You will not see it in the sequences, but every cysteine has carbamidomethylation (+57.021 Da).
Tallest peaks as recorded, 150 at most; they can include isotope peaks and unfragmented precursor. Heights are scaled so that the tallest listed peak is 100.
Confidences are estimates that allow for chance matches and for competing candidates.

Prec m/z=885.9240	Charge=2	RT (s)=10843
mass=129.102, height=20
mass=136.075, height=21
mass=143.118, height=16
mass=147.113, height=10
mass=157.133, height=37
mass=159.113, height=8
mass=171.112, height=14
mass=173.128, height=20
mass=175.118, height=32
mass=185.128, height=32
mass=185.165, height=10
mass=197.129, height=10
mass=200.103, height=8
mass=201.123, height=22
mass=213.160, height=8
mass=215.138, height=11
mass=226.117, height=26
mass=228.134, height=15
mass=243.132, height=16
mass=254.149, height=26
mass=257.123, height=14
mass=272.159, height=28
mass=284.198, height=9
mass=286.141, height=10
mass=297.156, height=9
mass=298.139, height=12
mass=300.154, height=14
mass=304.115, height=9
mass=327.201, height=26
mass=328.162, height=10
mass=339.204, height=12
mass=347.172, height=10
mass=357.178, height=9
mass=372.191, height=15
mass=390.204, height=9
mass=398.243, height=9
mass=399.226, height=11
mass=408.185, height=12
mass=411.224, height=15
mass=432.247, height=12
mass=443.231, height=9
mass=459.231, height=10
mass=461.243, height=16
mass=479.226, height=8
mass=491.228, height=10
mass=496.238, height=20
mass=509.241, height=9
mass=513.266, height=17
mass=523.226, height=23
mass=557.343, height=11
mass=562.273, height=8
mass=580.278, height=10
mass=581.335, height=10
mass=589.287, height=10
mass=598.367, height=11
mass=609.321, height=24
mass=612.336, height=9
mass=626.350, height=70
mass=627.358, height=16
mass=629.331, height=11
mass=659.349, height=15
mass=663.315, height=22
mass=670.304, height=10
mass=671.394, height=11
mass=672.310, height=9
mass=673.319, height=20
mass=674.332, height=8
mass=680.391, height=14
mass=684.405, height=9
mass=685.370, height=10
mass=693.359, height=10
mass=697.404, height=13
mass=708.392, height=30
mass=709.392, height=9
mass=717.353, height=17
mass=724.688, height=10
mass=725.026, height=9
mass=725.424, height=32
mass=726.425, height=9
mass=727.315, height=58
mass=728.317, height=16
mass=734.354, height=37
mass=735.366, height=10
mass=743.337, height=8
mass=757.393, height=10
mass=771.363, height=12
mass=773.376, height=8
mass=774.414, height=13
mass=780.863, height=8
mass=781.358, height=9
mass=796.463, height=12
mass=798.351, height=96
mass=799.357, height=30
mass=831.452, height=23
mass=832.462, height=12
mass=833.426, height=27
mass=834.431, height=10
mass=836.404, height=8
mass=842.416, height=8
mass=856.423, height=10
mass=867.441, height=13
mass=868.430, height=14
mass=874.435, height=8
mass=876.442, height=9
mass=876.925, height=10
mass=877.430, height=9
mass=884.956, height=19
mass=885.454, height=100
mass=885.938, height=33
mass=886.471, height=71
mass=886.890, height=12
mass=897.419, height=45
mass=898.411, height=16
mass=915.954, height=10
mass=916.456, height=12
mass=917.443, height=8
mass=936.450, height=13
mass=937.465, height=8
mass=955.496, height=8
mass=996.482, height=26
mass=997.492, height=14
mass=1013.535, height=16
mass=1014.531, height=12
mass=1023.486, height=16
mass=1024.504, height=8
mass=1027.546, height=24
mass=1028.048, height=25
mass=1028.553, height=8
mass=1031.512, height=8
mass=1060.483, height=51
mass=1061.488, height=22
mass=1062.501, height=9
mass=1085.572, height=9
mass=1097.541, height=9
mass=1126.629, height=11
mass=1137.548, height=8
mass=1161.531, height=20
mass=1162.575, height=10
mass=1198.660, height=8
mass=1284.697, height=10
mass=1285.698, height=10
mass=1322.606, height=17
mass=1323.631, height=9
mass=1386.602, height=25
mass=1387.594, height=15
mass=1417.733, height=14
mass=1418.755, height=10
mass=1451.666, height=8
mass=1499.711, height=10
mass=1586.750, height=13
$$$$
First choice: ALSID[-18.0106]AGTYVAGFSNM[+15.9949]R
Reliability: fairly confident
Mods: dehydration on D5 and oxidation on M16; Chemical formula: C77H119N21O25S; Theoretical neutral mass: 1769.8407 Da; Mass error: -4.1 ppm; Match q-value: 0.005; Neutral mass: 1769.833 Da; Stretches of unproven order: A1-L2, D5-G7, G12-F13, S14-M16
Peak labels: 136.075 imm Y | 157.133 a2 | 175.118 y1 | 185.128 b2 | 228.134 internal VAG | 254.149 b3-H2O | 272.159 b3 | 298.139 internal SID[-18.0106] | 411.224 internal LSID[-18.0106] | 459.231 y4-CH4SO | 523.226 y4 | 663.315 y6-CH4SO | 693.359 b8-H2O | 727.315 y6 | 728.317 y6 13C | 734.354 y7-CH4SO | 798.351 y7 | 799.357 y7 13C | 833.426 y8-CH4SO | 834.431 y8-CH4SO 13C | 856.423 b9-H2O | 874.435 b9 | 876.925 precursor-H2O 2+ | 877.430 precursor-H2O 2+ 13C | 897.419 y8 | 996.482 y9-CH4SO | 997.492 y9-CH4SO 13C | 1060.483 y9 | 1061.488 y9 13C | 1161.531 y10 | 1322.606 y13-CH4SO | 1386.602 y13 | 1387.594 y13 13C

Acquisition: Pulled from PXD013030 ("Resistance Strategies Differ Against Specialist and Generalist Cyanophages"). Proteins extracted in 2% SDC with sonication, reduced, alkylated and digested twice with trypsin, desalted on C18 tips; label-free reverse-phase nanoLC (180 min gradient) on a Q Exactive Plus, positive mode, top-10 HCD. Sample details: organism: Synechococcus; treatment: cyanophage infection. Peptides were produced with trypsin as the protease. Peptides were fragmented with HCD.